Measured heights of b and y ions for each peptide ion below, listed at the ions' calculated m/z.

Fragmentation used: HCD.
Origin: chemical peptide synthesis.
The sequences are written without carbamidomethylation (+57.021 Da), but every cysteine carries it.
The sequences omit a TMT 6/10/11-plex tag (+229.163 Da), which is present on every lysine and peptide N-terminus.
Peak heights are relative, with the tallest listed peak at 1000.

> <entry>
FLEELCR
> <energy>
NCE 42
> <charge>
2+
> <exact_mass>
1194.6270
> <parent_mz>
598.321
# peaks
175.12 | 1000 [y1]
335.15 | 170 [y2]
377.24 | 660 [b1]
448.23 | 430 [y3]
490.32 | 440 [b2]
577.28 | 320 [y4]
619.37 | 730 [b3]
706.32 | 120 [y5]
748.41 | 890 [b4]
819.40 | 190 [y6]
861.49 | 130 [b5]
$$$$

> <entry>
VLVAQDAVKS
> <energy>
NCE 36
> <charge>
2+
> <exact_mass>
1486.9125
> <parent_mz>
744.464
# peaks
329.24 | 1000 [b1]
442.32 | 970 [b2]
463.31 | 470 [y2]
541.39 | 680 [b3]
562.38 | 160 [y3]
612.43 | 280 [b4]
633.41 | 570 [y4]
691.94 | 320 [b9 2+]
740.49 | 140 [b5]
748.44 | 190 [y5]
855.51 | 390 [b6]
876.50 | 170 [y6]
926.55 | 170 [b7]
947.54 | 390 [y7]
1025.62 | 140 [b8]
1046.60 | 200 [y8]
1159.69 | 260 [y9]
$$$$

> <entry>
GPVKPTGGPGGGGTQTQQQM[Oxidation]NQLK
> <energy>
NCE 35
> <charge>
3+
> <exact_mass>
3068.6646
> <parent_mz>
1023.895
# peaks
287.19 | 250 [b1]
376.28 | 1000 [y1]
384.24 | 40 [b2]
420.79 | 410 [b4 2+]
469.32 | 20 [b5 2+]
483.31 | 290 [b3]
489.36 | 560 [y2]
519.84 | 120 [b6 2+]
548.35 | 100 [b7 2+]
576.86 | 270 [b8 2+]
617.42 | 280 [y3]
625.39 | 30 [b9 2+]
653.90 | 140 [b10 2+]
682.41 | 170 [b11 2+]
710.92 | 210 [b12 2+]
731.46 | 440 [y4]
739.43 | 200 [b13 2+]
789.95 | 270 [b14 2+]
840.57 | 870 [b4]
853.98 | 450 [b15 2+]
878.50 | 150 [y5]
904.51 | 250 [b16 2+]
968.54 | 250 [b17 2+]
1006.56 | 100 [y6]
1032.57 | 210 [b18 2+]
1038.67 | 150 [b6]
1095.69 | 150 [b7]
1096.59 | 120 [b19 2+]
1134.61 | 100 [y7]
1152.71 | 280 [b8]
1227.13 | 20 [b21 2+]
1262.67 | 90 [y8]
1294.19 | 20 [y21 2+]
1306.79 | 90 [b10]
1347.71 | 20 [b23 2+]
1420.83 | 80 [b12]
1477.85 | 70 [b13]
1578.90 | 70 [b14]
1706.96 | 80 [b15]
1808.01 | 30 [b16]
1936.07 | 30 [b17]
$$$$

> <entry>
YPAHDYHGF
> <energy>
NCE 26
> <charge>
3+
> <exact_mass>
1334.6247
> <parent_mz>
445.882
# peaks
166.09 | 240 [y1]
223.11 | 310 [y2]
349.69 | 140 [b4 2+]
360.17 | 160 [y3]
388.16 | 330 [y6 2+]
393.23 | 570 [b1]
407.21 | 520 [b5 2+]
472.21 | 70 [y8 2+]
488.74 | 260 [b6 2+]
490.29 | 70 [b2]
523.23 | 110 [y4]
557.27 | 240 [b7 2+]
561.32 | 1000 [b3]
585.78 | 240 [b8 2+]
638.26 | 400 [y5]
698.38 | 50 [b4]
775.32 | 220 [y6]
813.41 | 170 [b5]
846.35 | 40 [y7]
943.41 | 30 [y8]
976.47 | 230 [b6]
$$$$

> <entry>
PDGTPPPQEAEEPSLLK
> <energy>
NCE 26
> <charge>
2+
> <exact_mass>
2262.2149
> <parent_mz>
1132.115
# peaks
376.28 | 240 [y1]
442.25 | 560 [b2]
489.36 | 90 [y2]
499.27 | 50 [b3]
600.32 | 1000 [b4]
602.44 | 40 [y3]
697.37 | 30 [b5]
735.41 | 30 [y11 2+]
783.93 | 70 [y12 2+]
786.53 | 330 [y5]
794.42 | 20 [b6]
832.46 | 660 [y13 2+]
915.57 | 80 [y6]
1019.54 | 20 [b8]
1044.61 | 30 [y7]
1115.65 | 80 [y8]
1148.58 | 50 [b9]
1219.62 | 20 [b10]
1244.69 | 10 [y9]
1348.66 | 40 [b11]
1469.80 | 30 [y11]
1477.70 | 70 [b12]
1566.86 | 40 [y12]
1663.91 | 180 [y13]
1821.98 | 40 [y15]
1887.95 | 20 [b16]
$$$$

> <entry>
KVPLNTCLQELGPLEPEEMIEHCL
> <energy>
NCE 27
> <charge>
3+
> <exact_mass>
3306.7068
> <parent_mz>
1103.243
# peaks
292.13 | 20 [y2]
343.75 | 30 [b2 2+]
429.19 | 90 [y3]
448.82 | 20 [b4 2+]
505.84 | 10 [b5 2+]
556.37 | 30 [b6 2+]
558.23 | 70 [y4]
579.25 | 20 [y9 2+]
587.43 | 30 [b1]
636.38 | 120 [b7 2+]
671.32 | 40 [y5]
686.50 | 90 [b2]
692.92 | 210 [b8 2+]
748.84 | 130 [y12 2+]
756.95 | 380 [b9 2+]
777.35 | 80 [y13 2+]
802.36 | 40 [y6]
821.47 | 910 [b10 2+]
833.89 | 50 [y14 2+]
878.02 | 1000 [b11 2+]
896.63 | 10 [b4]
906.53 | 750 [b12 2+]
931.40 | 20 [y7]
1010.68 | 30 [b5]
1011.59 | 130 [b14 2+]
1076.12 | 380 [b15 2+]
1111.72 | 30 [b6]
1157.50 | 370 [y9]
1189.16 | 20 [b17 2+]
1253.69 | 20 [b18 2+]
1271.75 | 30 [b7]
1286.54 | 60 [y10]
1319.21 | 20 [b19 2+]
1375.75 | 20 [b20 2+]
1384.84 | 30 [b8]
1440.27 | 30 [b21 2+]
1496.68 | 130 [y12]
1512.90 | 20 [b9]
1553.70 | 180 [y13]
1641.94 | 10 [b10]
1666.78 | 20 [y14]
1755.02 | 20 [b11]
$$$$

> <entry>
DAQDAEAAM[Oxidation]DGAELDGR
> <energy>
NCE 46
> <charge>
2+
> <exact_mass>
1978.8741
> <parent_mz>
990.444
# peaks
175.12 | 170 [y1]
232.14 | 1000 [y2]
345.20 | 520 [b1]
347.17 | 50 [y3]
416.23 | 190 [b2]
460.25 | 90 [y4]
544.29 | 150 [b3]
589.29 | 20 [y5]
659.32 | 640 [b4]
660.33 | 100 [y6]
717.35 | 320 [y7]
730.36 | 200 [b5]
832.38 | 50 [y8]
859.40 | 230 [b6]
930.44 | 100 [b7]
1001.47 | 30 [b8]
$$$$

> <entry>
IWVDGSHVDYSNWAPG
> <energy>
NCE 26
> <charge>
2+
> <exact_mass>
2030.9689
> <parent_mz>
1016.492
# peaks
173.09 | 100 [y2]
244.13 | 30 [y3]
343.25 | 40 [b1]
529.33 | 10 [b2]
562.31 | 30 [b8 2+]
619.82 | 80 [b9 2+]
628.40 | 10 [b3]
701.35 | 120 [b10 2+]
743.43 | 80 [b4]
744.87 | 80 [b11 2+]
801.89 | 400 [b12 2+]
887.48 | 20 [b6]
894.93 | 630 [b13 2+]
930.45 | 1000 [b14 2+]
978.98 | 10 [b15 2+]
1024.54 | 40 [b7]
1123.61 | 50 [b8]
1238.64 | 30 [b9]
1401.70 | 20 [b10]
$$$$

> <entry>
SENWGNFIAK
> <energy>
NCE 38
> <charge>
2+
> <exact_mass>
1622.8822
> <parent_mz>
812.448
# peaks
317.20 | 440 [b1]
376.28 | 900 [y1]
446.24 | 640 [b2]
447.31 | 1000 [y2]
560.29 | 770 [b3]
560.40 | 410 [y3]
707.47 | 200 [y4]
746.37 | 260 [b4]
803.39 | 220 [b5]
821.51 | 110 [y5]
878.53 | 340 [y6]
917.43 | 510 [b6]
1064.50 | 300 [b7]
1177.58 | 170 [b8]
1248.62 | 70 [b9]
1307.69 | 30 [y9]
$$$$

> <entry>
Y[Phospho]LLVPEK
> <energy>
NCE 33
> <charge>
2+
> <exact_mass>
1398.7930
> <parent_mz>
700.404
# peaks
376.28 | 310 [y1]
473.20 | 140 [b1]
505.32 | 20 [y2]
586.28 | 170 [b2]
602.37 | 1000 [y3]
699.37 | 370 [b3]
701.44 | 190 [y4]
798.44 | 660 [b4]
814.52 | 120 [y5]
927.61 | 60 [y6]
1024.53 | 70 [b6]
$$$$